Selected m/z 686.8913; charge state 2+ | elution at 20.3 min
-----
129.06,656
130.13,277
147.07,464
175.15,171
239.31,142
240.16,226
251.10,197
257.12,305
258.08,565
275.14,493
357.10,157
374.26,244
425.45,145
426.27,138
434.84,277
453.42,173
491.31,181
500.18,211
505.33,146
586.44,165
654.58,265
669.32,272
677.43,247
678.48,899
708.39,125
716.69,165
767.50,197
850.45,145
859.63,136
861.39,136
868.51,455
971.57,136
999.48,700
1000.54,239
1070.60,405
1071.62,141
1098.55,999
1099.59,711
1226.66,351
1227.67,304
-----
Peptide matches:
- IALRNQATMVQK (prob. 0.99)
Mods: none
Molecular formula: C58H105N19O17S
Calculated mass: 1371.7657 Da
Explained intensity: 57%
Bond coverage: 6 of 11
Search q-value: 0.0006
Source protein: Diacylglycerol kinase zeta (Dgkz, Q80UP3)
Protein's organism: Mus musculus
Neutral mass: 1371.768 Da
Order not fixed by the main ion series: I1-Q6
Assigned peaks: 129.06 [y1-18], 147.07 [y1], 257.12 [y2-18], 275.14 [y2], 374.26 [y3], 434.84 [b8^2+], 505.33 [y4], 677.43 [y6], 767.50 [b7], 850.45 [b8-18], 868.51 [b8], 971.57 [a9], 999.48 [b9], 1000.54 [b9 13C], 1098.55 [b10], 1099.59 [b10 13C], 1226.66 [b11], 1227.67 [b11 13C]

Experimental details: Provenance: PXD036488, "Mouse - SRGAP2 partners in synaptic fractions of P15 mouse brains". The sample derives from Mus musculus. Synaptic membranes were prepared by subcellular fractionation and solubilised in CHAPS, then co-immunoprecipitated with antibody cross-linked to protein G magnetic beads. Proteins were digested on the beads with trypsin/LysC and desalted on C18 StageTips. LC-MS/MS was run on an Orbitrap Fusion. Recorded for this sample: strain: Swiss; material: brain synaptic membrane fraction; time: postnatal day 15; extract: co-immunoprecipitation, on-bead tryptic digest. Proteins were cut into peptides with trypsin. Precursors were fragmented using HCD; instrument: Orbitrap Fusion. Fragment tolerance: 0.5 m/z.